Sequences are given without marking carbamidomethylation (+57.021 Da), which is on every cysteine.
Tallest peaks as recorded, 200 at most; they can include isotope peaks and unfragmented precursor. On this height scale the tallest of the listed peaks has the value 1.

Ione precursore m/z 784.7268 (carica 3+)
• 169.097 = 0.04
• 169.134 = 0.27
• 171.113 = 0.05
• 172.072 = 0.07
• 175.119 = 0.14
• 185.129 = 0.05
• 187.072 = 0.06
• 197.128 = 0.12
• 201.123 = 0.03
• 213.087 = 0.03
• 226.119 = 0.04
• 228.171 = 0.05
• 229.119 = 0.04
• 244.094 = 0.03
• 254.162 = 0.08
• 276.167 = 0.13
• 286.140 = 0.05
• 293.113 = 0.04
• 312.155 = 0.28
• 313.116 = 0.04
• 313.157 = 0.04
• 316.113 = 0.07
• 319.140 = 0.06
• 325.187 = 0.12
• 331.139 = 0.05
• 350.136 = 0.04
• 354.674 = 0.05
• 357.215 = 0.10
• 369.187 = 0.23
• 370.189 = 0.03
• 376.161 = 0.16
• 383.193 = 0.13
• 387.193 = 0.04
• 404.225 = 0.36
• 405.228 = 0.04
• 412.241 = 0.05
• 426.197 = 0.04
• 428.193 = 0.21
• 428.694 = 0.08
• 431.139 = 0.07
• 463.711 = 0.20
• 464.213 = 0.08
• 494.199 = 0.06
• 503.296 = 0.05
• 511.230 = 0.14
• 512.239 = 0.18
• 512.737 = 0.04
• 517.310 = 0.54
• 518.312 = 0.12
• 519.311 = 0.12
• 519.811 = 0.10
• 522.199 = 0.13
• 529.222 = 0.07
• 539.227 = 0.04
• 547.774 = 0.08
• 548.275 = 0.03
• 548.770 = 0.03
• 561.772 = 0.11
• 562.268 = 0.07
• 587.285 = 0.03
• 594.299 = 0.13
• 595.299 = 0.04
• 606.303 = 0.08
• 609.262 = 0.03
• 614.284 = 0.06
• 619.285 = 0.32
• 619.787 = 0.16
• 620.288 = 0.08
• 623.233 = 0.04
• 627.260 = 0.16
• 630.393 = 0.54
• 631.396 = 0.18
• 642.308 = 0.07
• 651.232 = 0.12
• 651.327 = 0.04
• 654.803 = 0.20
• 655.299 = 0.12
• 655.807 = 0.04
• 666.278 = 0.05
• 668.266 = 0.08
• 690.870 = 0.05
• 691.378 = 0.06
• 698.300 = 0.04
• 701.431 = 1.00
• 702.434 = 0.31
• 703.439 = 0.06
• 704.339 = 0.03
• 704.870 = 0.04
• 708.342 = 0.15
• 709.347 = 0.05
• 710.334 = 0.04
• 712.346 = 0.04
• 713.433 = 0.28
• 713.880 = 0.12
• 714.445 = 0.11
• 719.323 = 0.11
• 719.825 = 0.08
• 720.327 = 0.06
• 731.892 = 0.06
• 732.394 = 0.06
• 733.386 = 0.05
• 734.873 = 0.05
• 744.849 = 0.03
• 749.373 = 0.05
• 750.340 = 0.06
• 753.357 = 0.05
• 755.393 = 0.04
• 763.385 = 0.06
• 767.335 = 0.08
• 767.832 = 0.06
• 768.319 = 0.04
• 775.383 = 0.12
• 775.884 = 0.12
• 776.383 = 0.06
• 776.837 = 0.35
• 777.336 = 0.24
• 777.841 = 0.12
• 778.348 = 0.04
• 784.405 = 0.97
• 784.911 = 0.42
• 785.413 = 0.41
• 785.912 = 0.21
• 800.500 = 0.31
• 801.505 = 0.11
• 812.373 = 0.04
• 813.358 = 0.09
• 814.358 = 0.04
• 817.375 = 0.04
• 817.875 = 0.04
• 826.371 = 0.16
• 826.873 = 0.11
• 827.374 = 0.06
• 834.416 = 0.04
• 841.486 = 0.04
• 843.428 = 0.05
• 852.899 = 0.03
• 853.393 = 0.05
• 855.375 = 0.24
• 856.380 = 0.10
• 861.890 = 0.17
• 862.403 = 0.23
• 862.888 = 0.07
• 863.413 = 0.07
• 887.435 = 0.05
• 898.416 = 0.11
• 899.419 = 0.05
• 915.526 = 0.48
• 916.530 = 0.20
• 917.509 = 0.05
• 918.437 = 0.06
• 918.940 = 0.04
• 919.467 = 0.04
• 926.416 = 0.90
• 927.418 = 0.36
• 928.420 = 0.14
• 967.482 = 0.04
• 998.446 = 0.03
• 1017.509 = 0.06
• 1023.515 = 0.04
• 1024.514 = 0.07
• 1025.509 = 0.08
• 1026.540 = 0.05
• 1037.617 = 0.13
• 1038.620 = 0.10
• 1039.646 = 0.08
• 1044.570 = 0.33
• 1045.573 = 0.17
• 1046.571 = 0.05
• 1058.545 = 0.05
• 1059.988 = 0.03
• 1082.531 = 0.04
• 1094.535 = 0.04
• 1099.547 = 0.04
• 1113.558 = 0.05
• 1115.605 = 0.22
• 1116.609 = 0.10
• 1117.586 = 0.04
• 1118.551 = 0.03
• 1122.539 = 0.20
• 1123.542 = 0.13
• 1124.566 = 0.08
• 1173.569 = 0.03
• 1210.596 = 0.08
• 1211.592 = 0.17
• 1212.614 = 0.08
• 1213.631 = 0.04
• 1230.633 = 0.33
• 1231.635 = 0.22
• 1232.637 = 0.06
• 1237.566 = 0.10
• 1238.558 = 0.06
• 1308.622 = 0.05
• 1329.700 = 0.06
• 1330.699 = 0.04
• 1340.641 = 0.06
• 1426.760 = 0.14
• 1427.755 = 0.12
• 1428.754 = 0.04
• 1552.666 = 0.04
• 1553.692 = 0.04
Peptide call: RPDPQGGM[Oxidation]APVDAEDVALIQTR [confident, 99%]
Formula: C98H162N30O35S
Precursor error: +2.0 ppm
Intensity explained: 64%
Cleavages seen: 19 of 21
Residues whose order the peaks leave open: R1-P2, P4-Q5
Marked peaks:
701.431,y6
926.416,b9
517.310,y4
630.393,y5
915.526,y8
927.418,b9 iso1
404.225,y3
776.837,b15²⁺
1044.570,y9
1230.633,y11
619.285,b12²⁺
702.434,y6 iso1
800.500,y7
312.155,int(PVD)
169.134,int(PV-CO)
777.336,b15²⁺ iso1
855.375,b8
369.187,b3
1231.635,y11 iso1
1115.605,y10
428.193,b8²⁺
916.530,y8 iso1
654.803,b13²⁺
1122.539,b11
463.711,b9²⁺
512.239,b10²⁺
631.396,y5 iso1
1045.573,y9 iso1
861.890,b17²⁺
826.371,b16²⁺
619.787,b12²⁺ iso1
627.260,int(PVDAED)
708.342,b7
928.420,b9 iso2
175.119,y1
1426.760,y13
276.167,y2
383.193,int(APVD)
594.299,b5
1123.542,b11 iso1
777.841,b15²⁺ iso2
197.128,int(PV)
655.299,b13²⁺ iso1
713.880,y13²⁺
1427.755,y13 iso1
518.312,y4 iso1
898.416,a9
826.873,b16²⁺ iso1
561.772,b11²⁺
719.323,b14²⁺
801.505,y7 iso1
856.380,b8 iso1
1116.609,y10 iso1
1237.566,b12
1212.614,y11-H2O
620.288,b12²⁺ iso2
464.213,b9²⁺ iso1
719.825,b14²⁺ iso1
428.694,b8²⁺ iso1
254.162,b2
316.113,int(DAE)
431.139,int(DAED)
562.268,b11²⁺ iso1
1232.637,y11 iso2
1238.558,b12 iso1
827.374,b16²⁺ iso2
720.327,b14²⁺ iso2
1329.700,y12
703.439,y6 iso2
187.072,int(DA)
918.437,b18²⁺
354.674,b7²⁺
185.129,int(AL)
899.419,a9 iso1
286.140,int(VDA)
171.113,int(VA)
1046.571,y9 iso2
1058.545,b11-CH4SO
709.347,b7 iso1
405.228,y3 iso1
1330.699,y12 iso1
512.737,b10²⁺ iso1
169.097,int(AP)
704.870,y13-H2O²⁺
313.157,int(PVD) iso1
1428.754,y13 iso2
1552.666,b15
768.319,b15-NH3²⁺
655.807,b13²⁺ iso2
817.375,b16-H2O²⁺
778.348,b15²⁺ iso3
1094.535,a11
651.327,b6
918.940,b18²⁺ iso1
595.299,b5 iso1
226.119,int(PQ)
817.875,b16-H2O²⁺ iso1
370.189,b3 iso1
1173.569,b12-CH4SO
213.087,int(PD)

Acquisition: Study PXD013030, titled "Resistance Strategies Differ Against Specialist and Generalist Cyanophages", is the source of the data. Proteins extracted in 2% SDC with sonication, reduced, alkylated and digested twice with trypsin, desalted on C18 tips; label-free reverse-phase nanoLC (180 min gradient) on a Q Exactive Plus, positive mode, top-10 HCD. Experimental condition: organism: Synechococcus; treatment: cyanophage infection. Enzyme: trypsin. The technique used to fragment the peptides was HCD.